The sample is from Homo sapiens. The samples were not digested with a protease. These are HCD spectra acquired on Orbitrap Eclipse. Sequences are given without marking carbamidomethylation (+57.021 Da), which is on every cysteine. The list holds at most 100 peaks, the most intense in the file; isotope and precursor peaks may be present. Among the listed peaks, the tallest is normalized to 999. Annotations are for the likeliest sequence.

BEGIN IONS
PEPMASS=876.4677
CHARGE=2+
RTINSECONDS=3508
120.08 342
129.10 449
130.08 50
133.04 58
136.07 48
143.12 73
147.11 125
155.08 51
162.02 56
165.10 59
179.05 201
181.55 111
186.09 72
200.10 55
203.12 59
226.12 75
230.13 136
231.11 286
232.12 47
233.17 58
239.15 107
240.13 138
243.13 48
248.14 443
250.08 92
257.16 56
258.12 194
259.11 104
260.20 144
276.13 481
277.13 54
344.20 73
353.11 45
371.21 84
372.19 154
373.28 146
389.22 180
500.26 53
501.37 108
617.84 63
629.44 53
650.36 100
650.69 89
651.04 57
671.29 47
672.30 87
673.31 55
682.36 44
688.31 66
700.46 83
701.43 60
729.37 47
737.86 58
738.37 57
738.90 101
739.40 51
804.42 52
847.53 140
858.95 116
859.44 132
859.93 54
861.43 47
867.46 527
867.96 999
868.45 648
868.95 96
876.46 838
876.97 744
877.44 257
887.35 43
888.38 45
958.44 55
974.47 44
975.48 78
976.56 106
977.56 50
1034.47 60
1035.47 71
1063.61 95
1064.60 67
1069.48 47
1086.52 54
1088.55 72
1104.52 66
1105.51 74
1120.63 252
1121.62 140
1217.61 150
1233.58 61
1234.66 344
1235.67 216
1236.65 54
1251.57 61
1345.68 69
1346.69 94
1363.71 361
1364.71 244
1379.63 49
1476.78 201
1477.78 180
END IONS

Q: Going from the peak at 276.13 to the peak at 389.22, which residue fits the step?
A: The peaks are 113.09 apart, matching leucine or isoleucine (L/I) with residue mass 113.08.

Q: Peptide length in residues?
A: Number of residues: 15.

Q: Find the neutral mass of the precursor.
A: Computed: 1750.921 Da. Method: (m/z − 1.00728) × 2.

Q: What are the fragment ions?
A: 147.11 y1 +K, 260.20 y2 +L, 373.28 y3 +L, 501.37 y4 +K, 629.44 y5 +Q, 700.46 y6 +A, 847.53 y7 +F, 976.56 y8 +E, 1063.61 y9 +S, 1120.63 y10 +G, 1234.66 y11 +N, 617.84 y11^2, 1363.71 y12 +E, 682.36 y12^2, 1476.78 y13 +I, 738.90 y13^2, 276.13 b2 +QF, 389.22 b3 +I, 1251.57 b11, 1379.63 b12 +K, 129.10 y1-18, 130.08 y1-17, 1345.68 y12-18, 1346.69 y12-17, 258.12 b2-18, 259.11 b2-17, 371.21 b3-18, 372.19 b3-17, 500.26 b4-18, 672.30 b6-17, 888.38 b8-17, 1034.47 b9-18, 1105.51 b10-18, 1233.58 b11-18, 737.86 b13-18^2, 248.14 a2, 867.46 parent-18^2, 867.96 parent-17^2, 876.46 parent^2, 200.10 internal-AQ, 243.13 internal-IE, 257.16 internal-QK, 120.08 imm F, 738.37 b13-18^2+i, 739.40 y13^2+i, 868.45 parent-17^2+i, 868.95 parent-17^2+2i, 876.97 parent^2+i, 977.56 y8+i, 1121.62 y10+i, 1235.67 y11+i, 1364.71 y12+i, 1477.78 y13+i

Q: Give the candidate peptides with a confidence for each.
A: QFIENGSEFAQKLLK
Confidence in the match: 99%